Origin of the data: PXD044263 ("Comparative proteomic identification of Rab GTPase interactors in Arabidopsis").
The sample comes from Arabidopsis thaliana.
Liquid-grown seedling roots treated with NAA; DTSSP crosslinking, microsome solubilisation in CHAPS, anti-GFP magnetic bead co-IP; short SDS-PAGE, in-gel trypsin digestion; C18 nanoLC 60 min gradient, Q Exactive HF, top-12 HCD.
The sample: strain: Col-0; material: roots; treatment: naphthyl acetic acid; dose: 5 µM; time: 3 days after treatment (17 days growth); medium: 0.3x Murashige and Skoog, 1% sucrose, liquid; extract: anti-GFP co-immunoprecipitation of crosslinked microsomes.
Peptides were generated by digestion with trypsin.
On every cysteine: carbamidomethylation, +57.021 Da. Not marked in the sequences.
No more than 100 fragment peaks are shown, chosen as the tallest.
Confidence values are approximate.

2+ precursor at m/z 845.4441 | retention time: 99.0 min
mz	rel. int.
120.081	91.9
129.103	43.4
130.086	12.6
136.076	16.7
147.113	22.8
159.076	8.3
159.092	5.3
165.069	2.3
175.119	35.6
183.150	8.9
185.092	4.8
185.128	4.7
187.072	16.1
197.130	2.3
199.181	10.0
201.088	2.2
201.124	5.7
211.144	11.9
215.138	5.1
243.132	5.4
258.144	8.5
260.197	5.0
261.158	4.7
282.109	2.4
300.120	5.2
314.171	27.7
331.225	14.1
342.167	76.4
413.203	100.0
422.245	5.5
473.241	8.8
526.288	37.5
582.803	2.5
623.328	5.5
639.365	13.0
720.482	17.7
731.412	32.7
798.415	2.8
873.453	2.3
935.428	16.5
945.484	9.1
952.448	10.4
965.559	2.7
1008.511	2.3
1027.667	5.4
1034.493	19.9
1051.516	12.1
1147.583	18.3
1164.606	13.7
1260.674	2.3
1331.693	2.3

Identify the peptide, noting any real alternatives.
(ac)-ADIAILVAEEYERR
Reliability: 99%

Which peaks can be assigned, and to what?
136.08 = imm Y, 175.12 = y1, 185.13 = int IA, 201.09 = a2, 314.17 = a3, 331.23 = y2, 342.17 = b3, 413.20 = b4, 526.29 = b5, 582.80 = y9 2+, 623.33 = y4, 639.37 = b6, 731.41 = y12 2+, 935.43 = y7-NH3, 952.45 = y7, 1034.49 = y8-NH3, 1051.52 = y8, 1147.58 = y9-NH3, 1164.61 = y9, 1260.67 = y10-NH3, 1331.69 = y11-NH3

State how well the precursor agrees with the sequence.
A theoretical m/z of 845.4440 puts the error at +0.2 ppm.

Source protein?
Uncharacterized protein (At5g65207, A0A178U974), residues 2 to 15.

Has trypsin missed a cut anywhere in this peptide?
The missed-cleavage count is 1, with no cut after R13.

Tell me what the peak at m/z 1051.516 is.
It is y8 at m/z 1051.516: the last 8 residues (VAEEYERR), charge 1+.